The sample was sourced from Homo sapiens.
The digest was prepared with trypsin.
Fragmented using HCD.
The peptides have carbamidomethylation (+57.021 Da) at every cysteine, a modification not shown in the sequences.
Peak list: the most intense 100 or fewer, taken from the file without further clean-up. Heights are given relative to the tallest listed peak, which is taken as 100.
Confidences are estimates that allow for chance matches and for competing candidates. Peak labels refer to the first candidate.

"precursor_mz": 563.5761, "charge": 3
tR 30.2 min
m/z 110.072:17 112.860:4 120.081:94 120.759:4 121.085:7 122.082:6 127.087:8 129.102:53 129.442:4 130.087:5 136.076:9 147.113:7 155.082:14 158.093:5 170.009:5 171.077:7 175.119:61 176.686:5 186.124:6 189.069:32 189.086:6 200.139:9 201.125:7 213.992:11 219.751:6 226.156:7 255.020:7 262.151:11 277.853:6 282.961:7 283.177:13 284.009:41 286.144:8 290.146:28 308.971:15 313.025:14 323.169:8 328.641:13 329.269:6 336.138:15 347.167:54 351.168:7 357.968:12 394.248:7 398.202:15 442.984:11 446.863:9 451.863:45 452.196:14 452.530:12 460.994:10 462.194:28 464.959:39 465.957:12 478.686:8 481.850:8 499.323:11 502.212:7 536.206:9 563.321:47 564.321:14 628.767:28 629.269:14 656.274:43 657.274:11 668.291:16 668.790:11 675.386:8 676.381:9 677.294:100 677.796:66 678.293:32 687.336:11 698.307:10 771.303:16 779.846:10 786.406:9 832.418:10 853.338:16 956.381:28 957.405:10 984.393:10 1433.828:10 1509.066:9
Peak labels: 175.119 (y1), 290.146 (y2), 347.167 (y3), 462.194 (y4), 656.274 (y6), 328.641 (y6^2), 771.303 (y7), 956.381 (y9), 536.206 (y10^2), 628.767 (y12^2), 677.294 (y13^2), 451.863 (y13^3), 189.069 (b2), 336.138 (b3), 158.093 (y1-NH3), 668.291 (y13-H2O^2), 127.087 (int. PG-CO), 155.082 (int. PG), 186.124 (int. GK), 283.177 (int. PGK), 398.202 (int. PGKD), 110.072 (imm(H)), 120.081 (imm(F)), 121.085 (imm(F)+i), 452.196 (y13^3+i), 452.530 (y13^3+2i), 629.269 (y12^2+i), 657.274 (y6+i), 668.790 (y13-H2O^2+i), 677.796 (y13^2+i), 678.293 (y13^2+2i)
Call: MGFPGKDGQDGHDGDR (prob. 99%)
PTMs: none
Formula: C68H101N23O26S
Mass error: +3.3 ppm
Explained intensity: 59%
Precursor neutral mass: 1687.706 Da